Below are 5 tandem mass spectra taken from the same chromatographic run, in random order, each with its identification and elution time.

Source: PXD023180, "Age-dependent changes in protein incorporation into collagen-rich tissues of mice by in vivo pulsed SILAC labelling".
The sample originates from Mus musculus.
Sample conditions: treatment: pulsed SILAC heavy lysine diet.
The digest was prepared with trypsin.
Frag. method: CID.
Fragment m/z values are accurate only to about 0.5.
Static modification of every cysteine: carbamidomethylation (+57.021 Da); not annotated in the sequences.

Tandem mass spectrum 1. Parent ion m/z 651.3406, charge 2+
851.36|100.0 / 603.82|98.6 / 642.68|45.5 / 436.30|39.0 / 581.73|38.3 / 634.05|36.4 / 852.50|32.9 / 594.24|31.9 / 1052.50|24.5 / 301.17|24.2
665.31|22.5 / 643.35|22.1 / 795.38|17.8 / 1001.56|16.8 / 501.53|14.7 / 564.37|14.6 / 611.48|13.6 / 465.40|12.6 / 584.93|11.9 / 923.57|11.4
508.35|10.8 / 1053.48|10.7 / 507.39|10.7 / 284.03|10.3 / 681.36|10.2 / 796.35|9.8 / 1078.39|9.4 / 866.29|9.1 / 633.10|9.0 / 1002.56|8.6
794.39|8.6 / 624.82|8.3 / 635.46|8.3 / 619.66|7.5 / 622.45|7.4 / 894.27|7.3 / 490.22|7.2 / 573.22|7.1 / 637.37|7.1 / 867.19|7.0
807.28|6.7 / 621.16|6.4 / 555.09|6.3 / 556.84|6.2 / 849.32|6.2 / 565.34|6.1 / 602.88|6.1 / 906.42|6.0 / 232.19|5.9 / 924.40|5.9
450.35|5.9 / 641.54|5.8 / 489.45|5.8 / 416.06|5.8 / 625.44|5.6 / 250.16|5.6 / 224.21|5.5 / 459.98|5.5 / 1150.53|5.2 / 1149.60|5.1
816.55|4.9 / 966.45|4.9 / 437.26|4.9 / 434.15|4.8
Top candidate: DK(+6)EQNSELQAK(+6), 99%
Peak labels: {"642.68": "precursor-H2O++", "594.24": "y5", "1052.50": "y9", "795.38": "y7", "465.40": "y4", "584.93": "y10-H2O++", "923.57": "y8", "1053.48": "y9 iso1", "507.39": "b4", "681.36": "y6", "796.35": "y7 iso1", "1078.39": "b9", "490.22": "b4-NH3", "621.16": "b5", "906.42": "y8-NH3", "232.19": "b2-H2O", "924.40": "y8 iso1", "250.16": "b2", "224.21": "y2", "1149.60": "b10"}
tR = 20.7 min

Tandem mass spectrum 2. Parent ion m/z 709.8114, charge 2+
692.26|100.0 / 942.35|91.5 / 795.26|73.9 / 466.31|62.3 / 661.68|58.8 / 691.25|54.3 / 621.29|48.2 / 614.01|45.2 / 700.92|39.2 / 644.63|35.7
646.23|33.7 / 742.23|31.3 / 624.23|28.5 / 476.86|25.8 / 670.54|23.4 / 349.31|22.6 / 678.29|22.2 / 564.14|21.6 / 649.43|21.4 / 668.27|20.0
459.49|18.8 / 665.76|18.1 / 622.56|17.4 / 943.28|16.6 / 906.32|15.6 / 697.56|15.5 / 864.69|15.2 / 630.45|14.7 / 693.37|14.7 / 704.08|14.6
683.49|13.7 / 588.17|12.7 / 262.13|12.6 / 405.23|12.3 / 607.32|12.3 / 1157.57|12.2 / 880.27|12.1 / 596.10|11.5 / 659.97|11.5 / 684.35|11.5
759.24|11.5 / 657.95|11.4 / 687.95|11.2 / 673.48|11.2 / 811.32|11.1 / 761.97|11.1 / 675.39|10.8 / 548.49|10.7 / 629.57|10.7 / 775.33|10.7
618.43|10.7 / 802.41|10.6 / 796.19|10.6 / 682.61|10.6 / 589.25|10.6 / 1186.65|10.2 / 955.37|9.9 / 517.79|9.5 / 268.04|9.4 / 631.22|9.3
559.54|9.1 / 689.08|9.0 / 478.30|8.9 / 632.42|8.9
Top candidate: SSSSQFSSGSQSSR, 99%
Peak labels: {"942.35": "y9", "795.26": "y8", "621.29": "y6", "700.92": "precursor-H2O++", "624.23": "b6", "349.31": "y3 or b4", "564.14": "y5", "943.28": "y9 iso1", "262.13": "y2 or b3", "607.32": "b6-NH3", "1157.57": "y11 or b12", "796.19": "y8 iso1"}
tR = 21.6 min

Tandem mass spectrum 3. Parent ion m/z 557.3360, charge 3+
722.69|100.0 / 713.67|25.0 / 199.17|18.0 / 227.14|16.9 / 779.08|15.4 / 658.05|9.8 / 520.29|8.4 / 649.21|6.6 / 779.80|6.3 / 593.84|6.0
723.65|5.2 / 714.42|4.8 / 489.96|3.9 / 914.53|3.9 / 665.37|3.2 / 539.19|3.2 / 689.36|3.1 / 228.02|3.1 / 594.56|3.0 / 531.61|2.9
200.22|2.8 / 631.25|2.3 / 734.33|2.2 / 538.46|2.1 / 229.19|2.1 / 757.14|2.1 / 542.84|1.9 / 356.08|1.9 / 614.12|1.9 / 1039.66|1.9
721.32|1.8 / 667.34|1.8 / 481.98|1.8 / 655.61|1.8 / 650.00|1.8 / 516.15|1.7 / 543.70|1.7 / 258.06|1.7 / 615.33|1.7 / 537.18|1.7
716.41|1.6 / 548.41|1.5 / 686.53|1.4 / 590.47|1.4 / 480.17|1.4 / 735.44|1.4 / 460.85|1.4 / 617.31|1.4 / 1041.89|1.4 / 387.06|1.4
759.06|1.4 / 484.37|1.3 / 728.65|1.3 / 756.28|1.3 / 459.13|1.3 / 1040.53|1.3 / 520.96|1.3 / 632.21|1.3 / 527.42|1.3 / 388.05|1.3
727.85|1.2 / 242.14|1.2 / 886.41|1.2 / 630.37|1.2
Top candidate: ILEQFPGGSIDLLK(+6)K(+6), 99%
Peak labels: {"722.69": "y13++", "713.67": "y13-H2O++", "199.17": "a2", "227.14": "b2", "779.08": "y14++", "658.05": "y12++", "520.29": "y10++", "593.84": "y11++", "631.25": "b5"}
tR = 52.8 min

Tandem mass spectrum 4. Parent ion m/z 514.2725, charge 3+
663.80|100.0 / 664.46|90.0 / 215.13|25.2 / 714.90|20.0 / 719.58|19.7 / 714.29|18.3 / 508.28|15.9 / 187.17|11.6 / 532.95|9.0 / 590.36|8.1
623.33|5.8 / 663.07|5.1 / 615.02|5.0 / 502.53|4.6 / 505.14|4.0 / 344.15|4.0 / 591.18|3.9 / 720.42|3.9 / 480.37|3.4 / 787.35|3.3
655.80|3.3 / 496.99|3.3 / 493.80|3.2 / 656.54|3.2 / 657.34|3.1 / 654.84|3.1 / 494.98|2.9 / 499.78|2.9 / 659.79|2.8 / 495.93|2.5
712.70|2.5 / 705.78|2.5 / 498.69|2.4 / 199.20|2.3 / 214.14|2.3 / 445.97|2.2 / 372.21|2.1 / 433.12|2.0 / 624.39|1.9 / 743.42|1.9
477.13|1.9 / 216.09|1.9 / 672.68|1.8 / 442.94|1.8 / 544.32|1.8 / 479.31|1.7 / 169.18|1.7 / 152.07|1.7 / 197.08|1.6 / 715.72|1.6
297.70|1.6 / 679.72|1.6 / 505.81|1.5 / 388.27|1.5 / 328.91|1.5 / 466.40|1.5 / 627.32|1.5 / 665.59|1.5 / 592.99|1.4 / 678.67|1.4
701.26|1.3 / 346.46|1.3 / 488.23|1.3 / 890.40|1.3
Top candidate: LTFDSSFSPNTGK(+6)K(+6), 99%
Peak labels: {"663.80": "y12++", "215.13": "b2", "714.29": "y13++", "508.28": "precursor-H2O+++", "187.17": "a2", "532.95": "y10++", "590.36": "y11++ or b11-H2O++", "656.54": "y6", "445.97": "y8++", "372.21": "y7++"}
tR = 38.0 min

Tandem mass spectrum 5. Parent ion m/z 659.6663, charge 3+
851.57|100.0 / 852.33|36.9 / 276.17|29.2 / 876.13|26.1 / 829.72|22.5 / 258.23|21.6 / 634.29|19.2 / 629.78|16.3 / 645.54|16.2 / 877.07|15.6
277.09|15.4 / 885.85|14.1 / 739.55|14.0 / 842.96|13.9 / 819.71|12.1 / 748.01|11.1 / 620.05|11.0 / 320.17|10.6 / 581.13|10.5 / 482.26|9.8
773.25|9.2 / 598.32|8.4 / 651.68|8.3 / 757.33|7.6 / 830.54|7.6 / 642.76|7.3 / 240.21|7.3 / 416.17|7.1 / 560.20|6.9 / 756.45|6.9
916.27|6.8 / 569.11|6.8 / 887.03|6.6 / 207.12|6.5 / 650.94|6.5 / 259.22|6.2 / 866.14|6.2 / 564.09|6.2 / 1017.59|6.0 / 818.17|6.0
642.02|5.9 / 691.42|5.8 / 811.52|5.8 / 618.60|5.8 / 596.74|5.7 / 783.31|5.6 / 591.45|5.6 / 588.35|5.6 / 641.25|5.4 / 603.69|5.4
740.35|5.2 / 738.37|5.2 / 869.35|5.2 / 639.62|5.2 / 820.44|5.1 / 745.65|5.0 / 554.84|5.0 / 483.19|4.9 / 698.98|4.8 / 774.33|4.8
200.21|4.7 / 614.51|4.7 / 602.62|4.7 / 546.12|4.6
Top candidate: (carb)-YLYLRNNQIDHIDEK, 85%
Peak labels: {"851.57": "b13++", "276.17": "y2", "829.72": "y13++", "258.23": "y2-H2O", "885.85": "y14++", "748.01": "y12++", "320.17": "b2", "756.45": "y6", "207.12": "b1", "691.42": "y11++", "641.25": "y5", "738.37": "y6-H2O", "869.35": "y7", "554.84": "b8++"}
tR = 47.3 min